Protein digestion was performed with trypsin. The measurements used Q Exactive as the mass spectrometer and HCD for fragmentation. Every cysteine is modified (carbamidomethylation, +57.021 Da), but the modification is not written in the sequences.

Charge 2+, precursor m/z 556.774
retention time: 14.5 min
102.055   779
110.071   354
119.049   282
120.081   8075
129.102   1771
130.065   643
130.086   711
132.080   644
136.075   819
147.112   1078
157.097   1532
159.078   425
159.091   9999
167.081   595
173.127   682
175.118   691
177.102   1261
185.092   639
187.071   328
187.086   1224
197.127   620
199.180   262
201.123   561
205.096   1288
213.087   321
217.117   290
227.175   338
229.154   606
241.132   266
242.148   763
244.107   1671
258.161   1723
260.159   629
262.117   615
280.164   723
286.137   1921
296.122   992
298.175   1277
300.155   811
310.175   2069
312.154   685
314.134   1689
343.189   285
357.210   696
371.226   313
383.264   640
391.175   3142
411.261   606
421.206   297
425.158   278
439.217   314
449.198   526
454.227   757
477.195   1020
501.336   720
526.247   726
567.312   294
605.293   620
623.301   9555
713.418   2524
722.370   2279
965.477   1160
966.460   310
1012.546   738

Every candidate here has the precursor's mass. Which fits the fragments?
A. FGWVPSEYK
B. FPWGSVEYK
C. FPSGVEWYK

Answer: A

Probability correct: 0.99
Peak identities: 147.112 y1, 310.175 y2, 439.217 y3, 526.247 y4, 623.301 y5, 312.154 y5++, 722.370 y6, 965.477 y8, 205.096 b2, 391.175 b3, 129.102 y1-H2O, 130.086 y1-NH3, 421.206 y3-H2O, 605.293 y5-H2O, 187.086 b2-H2O, 177.102 a2, 157.097 internal PS-CO, 167.081 internal PS-H2O, 185.092 internal PS, 197.127 internal VP, 244.107 internal GW, 296.122 internal PSE-H2O, 314.134 internal PSE, 477.195 internal PSEY, 102.055 imm(E), 120.081 imm(F), 136.075 imm(Y), 159.091 imm(W)